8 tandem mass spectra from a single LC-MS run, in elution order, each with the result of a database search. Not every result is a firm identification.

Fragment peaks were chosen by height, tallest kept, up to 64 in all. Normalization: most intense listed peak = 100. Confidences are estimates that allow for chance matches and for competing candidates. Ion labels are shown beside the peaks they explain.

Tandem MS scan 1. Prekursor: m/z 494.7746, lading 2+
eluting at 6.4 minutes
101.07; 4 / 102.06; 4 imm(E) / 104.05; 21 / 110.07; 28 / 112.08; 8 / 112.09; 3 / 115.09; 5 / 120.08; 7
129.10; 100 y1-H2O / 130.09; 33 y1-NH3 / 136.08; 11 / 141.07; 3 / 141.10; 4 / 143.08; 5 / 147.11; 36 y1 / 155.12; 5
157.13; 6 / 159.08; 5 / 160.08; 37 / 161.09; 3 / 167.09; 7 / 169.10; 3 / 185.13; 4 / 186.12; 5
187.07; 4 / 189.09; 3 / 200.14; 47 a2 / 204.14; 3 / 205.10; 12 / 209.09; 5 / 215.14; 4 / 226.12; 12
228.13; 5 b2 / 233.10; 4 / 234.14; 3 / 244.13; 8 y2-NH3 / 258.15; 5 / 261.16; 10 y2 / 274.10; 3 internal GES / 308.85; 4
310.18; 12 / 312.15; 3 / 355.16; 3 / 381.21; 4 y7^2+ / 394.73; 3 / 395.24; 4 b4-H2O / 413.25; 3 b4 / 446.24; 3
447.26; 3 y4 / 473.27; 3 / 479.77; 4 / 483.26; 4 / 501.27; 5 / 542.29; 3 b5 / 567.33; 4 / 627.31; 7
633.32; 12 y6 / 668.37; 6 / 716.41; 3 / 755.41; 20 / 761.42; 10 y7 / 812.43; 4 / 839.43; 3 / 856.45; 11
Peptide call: (cam)-GLKGESVNK
ID confidence: 70%
Alternative assignments: anything else - 30%
Measured neutral mass: 987.535 Da

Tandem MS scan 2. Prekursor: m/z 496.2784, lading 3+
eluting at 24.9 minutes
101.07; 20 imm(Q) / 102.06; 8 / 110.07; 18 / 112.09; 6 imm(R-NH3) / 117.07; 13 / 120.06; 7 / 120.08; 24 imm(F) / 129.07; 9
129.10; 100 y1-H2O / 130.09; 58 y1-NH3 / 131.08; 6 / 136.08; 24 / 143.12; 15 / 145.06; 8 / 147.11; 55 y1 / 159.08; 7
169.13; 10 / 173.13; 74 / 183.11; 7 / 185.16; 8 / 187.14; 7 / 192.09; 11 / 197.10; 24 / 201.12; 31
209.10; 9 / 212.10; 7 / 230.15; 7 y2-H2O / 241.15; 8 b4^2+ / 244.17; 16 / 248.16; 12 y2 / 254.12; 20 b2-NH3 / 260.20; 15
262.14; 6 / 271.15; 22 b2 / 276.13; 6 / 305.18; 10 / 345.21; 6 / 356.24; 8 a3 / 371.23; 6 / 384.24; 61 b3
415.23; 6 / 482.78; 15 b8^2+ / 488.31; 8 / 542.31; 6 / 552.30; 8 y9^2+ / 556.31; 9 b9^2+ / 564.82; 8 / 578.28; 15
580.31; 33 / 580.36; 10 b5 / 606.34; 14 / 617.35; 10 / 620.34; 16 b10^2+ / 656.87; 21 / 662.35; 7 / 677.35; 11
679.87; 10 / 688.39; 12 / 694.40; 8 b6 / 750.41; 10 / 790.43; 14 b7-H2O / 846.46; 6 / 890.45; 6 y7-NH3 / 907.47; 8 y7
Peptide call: (cam)-GRIPVNNRFQTK
ID confidence: 70%
Alternative assignments: anything else - 30%
Measured neutral mass: 1485.813 Da

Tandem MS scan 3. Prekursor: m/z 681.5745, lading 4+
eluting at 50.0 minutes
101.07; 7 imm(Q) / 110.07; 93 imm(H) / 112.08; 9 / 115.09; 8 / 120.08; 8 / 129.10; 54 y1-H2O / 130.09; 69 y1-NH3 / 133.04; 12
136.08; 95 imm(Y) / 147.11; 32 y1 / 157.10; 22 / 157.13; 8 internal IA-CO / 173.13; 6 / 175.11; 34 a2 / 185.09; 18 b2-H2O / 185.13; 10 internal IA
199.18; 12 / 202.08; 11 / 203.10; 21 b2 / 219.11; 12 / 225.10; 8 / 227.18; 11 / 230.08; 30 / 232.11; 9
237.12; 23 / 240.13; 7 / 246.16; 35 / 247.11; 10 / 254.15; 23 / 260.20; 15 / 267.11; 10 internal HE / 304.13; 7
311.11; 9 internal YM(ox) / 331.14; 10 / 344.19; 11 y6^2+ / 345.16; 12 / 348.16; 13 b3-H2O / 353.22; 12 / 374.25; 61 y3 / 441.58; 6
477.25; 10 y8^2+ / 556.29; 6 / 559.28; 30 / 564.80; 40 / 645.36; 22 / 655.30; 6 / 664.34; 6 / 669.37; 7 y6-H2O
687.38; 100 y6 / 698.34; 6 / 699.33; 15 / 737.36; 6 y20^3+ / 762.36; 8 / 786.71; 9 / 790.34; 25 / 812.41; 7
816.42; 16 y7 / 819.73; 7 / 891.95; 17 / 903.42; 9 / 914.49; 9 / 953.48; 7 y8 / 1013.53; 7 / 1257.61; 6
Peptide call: TTYM(ox)EDGQIRSIAATDHEPTDARK at M+1
ID confidence: 90%
Calculated mass: 2721.2664 Da; Measured neutral mass: 2722.269 Da (M+1 peak); Order not shown by the fragments: Y3-M4, E5-D16, P19-D21, A22-R23

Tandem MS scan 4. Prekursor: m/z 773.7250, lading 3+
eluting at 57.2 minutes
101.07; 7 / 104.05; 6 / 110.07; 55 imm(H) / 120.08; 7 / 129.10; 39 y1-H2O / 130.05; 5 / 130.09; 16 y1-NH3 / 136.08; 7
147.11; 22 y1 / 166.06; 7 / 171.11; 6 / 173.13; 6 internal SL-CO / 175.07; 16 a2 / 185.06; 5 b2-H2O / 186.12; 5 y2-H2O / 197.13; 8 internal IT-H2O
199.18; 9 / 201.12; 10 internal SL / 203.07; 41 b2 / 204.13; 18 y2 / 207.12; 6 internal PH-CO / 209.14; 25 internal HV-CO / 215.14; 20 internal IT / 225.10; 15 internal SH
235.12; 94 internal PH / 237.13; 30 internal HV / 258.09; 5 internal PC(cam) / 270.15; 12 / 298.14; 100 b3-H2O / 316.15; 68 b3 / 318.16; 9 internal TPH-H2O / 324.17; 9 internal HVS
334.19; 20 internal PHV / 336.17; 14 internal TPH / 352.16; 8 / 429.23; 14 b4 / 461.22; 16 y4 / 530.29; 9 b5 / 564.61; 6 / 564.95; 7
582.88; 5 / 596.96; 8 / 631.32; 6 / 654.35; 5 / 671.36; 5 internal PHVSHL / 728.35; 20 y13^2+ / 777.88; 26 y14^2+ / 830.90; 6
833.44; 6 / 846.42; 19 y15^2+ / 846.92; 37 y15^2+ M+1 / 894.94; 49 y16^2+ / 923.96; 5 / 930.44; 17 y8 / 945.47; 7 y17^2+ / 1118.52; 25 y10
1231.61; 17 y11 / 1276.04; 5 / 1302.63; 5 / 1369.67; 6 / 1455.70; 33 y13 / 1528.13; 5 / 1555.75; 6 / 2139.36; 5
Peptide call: DSLITPHVSHLSTPRESPC(cam)GK at M+1
ID confidence: 99%
Calculated mass: 2317.1485 Da; Measured neutral mass: 2318.153 Da (M+1 peak); Order not shown by the fragments: D1-S2, S9-H10, S12-T13, P14-S17, P18-C19

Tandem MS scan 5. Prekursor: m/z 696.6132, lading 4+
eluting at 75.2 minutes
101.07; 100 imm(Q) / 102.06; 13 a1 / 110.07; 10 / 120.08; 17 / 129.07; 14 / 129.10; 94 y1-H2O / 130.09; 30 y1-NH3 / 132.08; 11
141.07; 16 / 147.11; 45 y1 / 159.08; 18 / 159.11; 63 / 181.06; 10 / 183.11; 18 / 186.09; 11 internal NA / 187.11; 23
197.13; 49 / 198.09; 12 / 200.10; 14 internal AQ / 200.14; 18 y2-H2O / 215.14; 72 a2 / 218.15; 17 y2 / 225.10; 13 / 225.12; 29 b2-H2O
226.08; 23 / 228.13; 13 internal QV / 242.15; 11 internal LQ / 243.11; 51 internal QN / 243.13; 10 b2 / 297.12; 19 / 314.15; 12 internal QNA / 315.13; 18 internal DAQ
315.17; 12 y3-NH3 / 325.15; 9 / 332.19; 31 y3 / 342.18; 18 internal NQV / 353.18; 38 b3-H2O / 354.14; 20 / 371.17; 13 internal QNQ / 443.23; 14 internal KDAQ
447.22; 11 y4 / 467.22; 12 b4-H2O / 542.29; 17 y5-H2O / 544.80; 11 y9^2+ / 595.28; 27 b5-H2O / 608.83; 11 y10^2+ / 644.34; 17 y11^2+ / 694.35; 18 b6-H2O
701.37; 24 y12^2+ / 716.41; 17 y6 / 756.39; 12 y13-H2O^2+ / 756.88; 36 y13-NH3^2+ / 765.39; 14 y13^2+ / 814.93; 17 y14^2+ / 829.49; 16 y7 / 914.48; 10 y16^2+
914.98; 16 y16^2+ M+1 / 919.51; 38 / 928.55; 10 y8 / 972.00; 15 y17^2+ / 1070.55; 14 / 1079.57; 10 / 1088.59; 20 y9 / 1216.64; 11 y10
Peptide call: ELQNQVKDAQVQNAQC(cam)VLRIDNAK at M+1
ID confidence: 99%
Calculated mass: 2781.4192 Da; Measured neutral mass: 2782.424 Da (M+1 peak); Order not shown by the fragments: E1-L2, Q3-K7, A9-Q10, R19-I20

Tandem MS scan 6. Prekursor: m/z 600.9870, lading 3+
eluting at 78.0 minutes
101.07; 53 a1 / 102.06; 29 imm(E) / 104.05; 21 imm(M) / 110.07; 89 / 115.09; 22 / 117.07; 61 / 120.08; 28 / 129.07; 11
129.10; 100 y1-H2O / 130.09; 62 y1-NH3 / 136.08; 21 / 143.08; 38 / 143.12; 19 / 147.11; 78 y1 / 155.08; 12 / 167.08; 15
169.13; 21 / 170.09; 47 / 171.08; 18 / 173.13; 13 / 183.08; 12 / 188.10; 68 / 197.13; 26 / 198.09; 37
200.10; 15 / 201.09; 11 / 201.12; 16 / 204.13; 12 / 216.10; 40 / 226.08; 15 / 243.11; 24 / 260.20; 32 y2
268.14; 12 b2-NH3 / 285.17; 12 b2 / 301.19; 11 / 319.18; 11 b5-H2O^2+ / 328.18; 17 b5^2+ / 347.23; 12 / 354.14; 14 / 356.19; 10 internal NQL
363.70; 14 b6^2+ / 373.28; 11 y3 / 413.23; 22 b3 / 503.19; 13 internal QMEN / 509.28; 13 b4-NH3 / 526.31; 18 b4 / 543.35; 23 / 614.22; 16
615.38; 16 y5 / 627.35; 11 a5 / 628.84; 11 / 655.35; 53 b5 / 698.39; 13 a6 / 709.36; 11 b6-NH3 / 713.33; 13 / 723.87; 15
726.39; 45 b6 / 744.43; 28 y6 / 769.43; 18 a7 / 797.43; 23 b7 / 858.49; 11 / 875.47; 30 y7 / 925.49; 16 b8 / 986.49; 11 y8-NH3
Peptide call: QRQLEAAQMENQLLK at M+1
ID confidence: 99%
Calculated mass: 1798.9360 Da; Measured neutral mass: 1799.939 Da (M+1 peak); Order not shown by the fragments: Q1-R2, N11-Q12

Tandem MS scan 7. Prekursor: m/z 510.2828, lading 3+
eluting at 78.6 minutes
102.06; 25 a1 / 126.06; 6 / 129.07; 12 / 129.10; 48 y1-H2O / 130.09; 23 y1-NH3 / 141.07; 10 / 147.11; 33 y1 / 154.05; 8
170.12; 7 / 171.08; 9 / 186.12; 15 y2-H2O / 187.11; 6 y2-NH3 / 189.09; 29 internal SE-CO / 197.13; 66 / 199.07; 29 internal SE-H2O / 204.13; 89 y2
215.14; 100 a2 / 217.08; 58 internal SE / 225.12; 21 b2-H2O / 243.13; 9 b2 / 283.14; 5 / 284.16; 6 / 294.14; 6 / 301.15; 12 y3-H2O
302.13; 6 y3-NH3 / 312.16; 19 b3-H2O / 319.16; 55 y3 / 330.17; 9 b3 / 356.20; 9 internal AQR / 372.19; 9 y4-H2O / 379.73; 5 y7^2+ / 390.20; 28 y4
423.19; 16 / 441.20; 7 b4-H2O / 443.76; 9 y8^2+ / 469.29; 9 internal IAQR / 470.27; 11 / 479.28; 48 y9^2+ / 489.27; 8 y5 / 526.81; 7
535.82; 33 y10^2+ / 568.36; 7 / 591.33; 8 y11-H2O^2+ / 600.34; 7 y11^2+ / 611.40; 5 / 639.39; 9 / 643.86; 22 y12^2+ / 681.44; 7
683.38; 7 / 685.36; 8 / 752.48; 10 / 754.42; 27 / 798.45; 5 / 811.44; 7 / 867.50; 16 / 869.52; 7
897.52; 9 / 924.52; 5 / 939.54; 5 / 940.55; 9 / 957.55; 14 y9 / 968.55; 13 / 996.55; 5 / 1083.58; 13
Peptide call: ELSEIAQRIVAN(deam)GK
ID confidence: 99%
Calculated mass: 1527.8257 Da; Measured neutral mass: 1527.827 Da; Order not shown by the fragments: E1-L2, R8-I9

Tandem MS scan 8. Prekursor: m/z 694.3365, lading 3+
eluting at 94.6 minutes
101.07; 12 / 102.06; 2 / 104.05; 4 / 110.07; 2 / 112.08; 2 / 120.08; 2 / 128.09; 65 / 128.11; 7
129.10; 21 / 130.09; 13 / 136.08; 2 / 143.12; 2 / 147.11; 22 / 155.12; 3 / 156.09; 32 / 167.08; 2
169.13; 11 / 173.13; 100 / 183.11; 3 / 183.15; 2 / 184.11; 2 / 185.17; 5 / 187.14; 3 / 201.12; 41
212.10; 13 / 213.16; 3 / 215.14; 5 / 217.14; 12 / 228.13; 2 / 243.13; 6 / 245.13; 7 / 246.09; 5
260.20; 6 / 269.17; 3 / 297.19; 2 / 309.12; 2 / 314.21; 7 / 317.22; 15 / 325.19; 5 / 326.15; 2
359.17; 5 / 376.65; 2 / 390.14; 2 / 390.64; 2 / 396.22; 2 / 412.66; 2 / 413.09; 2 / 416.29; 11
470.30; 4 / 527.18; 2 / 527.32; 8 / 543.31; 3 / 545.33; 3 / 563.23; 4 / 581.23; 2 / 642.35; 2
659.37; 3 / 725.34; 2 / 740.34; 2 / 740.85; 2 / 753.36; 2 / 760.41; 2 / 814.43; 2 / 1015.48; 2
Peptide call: no confident match
Measured neutral mass: 2079.988 Da

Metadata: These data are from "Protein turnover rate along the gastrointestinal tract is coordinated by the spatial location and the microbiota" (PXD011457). Species: Mus musculus. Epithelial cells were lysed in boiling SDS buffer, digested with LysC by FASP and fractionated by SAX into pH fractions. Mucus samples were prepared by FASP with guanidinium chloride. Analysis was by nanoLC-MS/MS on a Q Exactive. Sample conditions: fraction: SAX fraction pH 11. The technique used to fragment the peptides was HCD.